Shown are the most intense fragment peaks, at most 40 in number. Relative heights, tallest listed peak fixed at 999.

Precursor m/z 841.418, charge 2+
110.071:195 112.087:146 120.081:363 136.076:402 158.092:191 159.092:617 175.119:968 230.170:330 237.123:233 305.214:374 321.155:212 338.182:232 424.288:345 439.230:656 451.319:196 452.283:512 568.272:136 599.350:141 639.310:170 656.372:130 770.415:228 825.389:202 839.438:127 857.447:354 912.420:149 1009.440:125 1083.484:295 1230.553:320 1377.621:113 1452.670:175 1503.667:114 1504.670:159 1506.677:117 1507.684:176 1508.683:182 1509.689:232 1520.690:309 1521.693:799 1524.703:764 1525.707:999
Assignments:
175.12	y1 +R
338.18	y2 +Y
439.23	y3 +T
568.27	y4 +E
639.31	y5 +A
825.39	y6 +W
912.42	y7 +S
1083.48	y9 +GN
1230.55	y10 +F
452.28	b1 +(tmtpro)-F
599.35	b2 +F
656.37	b3 +G
770.42	b4 +N
857.45	b5 +S
158.09	y1-NH3
321.16	y2-NH3
1009.44	y8-NH3
839.44	b5-H2O
424.29	a1
112.09	imm. R-NH3
120.08	imm. F
136.08	imm. Y
159.09	imm. W
305.21	tag ion
Assignment: (tmtpro)-FFGNSWAETYR
ID confidence: secure
Chemical formula: C73[13C]7H109N17[15N]2O21
Explained intensity: 59%
Cleavages seen: 10 of 10
Protein: Aflatoxin B1 aldehyde reductase member 2 (AKR7A2, O43488)
Position in protein: 251-261
Species: Homo sapiens
Stretches of unproven order: none

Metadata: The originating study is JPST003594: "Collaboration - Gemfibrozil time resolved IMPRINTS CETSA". Taxon: Homo sapiens. The sample: strain: PC3; fraction: 18. The peptides come from proteins digested with trypsin. These are HCD spectra acquired on Q Exactive.